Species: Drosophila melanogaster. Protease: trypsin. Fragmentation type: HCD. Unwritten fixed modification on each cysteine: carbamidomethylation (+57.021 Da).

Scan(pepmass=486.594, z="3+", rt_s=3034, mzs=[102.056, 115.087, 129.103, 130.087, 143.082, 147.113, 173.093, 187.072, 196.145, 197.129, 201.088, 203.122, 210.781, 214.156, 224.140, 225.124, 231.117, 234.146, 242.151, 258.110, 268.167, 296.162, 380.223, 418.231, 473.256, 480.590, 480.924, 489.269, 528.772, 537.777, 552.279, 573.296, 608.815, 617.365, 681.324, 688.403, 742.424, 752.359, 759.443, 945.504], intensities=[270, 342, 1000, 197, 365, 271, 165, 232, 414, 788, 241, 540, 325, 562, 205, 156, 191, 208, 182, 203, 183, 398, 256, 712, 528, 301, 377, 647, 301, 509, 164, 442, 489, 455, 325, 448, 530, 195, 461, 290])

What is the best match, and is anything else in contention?
QLAAEGEAAKAPSSK
Probability correct: 99%

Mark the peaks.
immonium E 102.056, internal-AA-CO 115.087, y1-H2O 129.103, y1-NH3 130.087, internal-AA 143.082, y1 147.113, internal-AE-CO 173.093, internal-EG 187.072, internal-AE 201.088, a2 214.156, b2-H2O 224.140, b2-NH3 225.124, y2 234.146, b2 242.151, internal-AEG 258.110, b3-NH3 296.162, y8²⁺ 380.223, y4 418.231, y10²⁺ 473.256, precursor-H2O³⁺ 480.590, precursor-H2O³⁺ iso1 480.924, y5 489.269, y11-H2O²⁺ 528.772, y11²⁺ 537.777, b6-H2O 552.279, y12²⁺ 573.296, y13²⁺ 608.815, y6 617.365, b7-H2O 681.324, y7 688.403, b8-H2O 752.359, y8 759.443, y10 945.504

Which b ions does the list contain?
b2.

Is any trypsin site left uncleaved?
1; cleavage was missed after K10.